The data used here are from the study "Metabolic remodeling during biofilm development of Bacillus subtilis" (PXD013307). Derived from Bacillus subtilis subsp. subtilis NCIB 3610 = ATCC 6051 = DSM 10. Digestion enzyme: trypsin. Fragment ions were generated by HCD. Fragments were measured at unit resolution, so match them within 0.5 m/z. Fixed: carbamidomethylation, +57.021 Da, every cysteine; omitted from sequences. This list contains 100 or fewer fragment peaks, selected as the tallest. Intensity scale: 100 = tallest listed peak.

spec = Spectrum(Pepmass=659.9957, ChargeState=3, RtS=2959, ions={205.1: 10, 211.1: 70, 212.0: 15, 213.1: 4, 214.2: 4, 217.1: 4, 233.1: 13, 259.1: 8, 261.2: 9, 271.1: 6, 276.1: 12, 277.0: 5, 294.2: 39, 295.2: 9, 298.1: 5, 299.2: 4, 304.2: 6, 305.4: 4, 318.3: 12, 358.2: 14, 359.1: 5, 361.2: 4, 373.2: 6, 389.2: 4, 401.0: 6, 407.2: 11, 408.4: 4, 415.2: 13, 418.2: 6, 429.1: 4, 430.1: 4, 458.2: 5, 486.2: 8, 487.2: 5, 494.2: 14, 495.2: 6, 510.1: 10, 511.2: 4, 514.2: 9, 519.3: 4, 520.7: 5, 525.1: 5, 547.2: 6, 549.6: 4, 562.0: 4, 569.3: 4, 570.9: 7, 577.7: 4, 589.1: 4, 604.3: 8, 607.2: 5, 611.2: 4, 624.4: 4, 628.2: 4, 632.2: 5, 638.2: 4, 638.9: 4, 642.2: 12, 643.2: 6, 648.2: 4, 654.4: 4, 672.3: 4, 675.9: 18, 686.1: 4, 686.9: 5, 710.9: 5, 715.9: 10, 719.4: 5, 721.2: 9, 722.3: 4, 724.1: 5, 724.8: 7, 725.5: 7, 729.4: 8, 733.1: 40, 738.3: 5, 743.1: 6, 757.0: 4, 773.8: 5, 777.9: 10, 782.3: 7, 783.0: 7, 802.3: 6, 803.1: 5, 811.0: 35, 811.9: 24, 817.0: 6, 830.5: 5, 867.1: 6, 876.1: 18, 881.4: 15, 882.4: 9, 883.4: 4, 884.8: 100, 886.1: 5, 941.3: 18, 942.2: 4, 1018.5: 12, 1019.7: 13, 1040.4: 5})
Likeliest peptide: PLFGVNGSGMHCNLSLFK - 99%
Molecular formula: C88H136N24O24S2 | Theoretical neutral mass: 1976.9601 Da | Explained intensity: 51% | Bond coverage: 13 of 17 | Taxon: Bacillus subtilis | Observed mass: 1976.965 Da | Residues whose order the peaks leave open: G7-S8, G9-M10, N13-L14, F17-K18
Annotation: y(2) 294.2 | y(3) 407.2 | y(4) 494.2 | y(6) 721.2 | y(7) 881.4 | y(8) 1018.5 | y(10)^2 604.3 | y(12)^2 675.9 | y(13)^2 733.1 | y(14)^2 782.3 | y(15)^2 811.0 | y(16)^2 884.8 | y(17)^2 941.3 | b(2) 211.1 | b(3) 358.2 | b(5) 514.2 | b(6) 628.2 | y(2)-H2O 276.1 | y(3)-H2O 389.2 | a(5) 486.2 | b(4) or b(9)^2 415.2 | b(3) 13C 359.1 | y(3) 13C 408.4 | y(4) 13C 495.2 | y(6) 13C 722.3 | y(7) 13C 882.4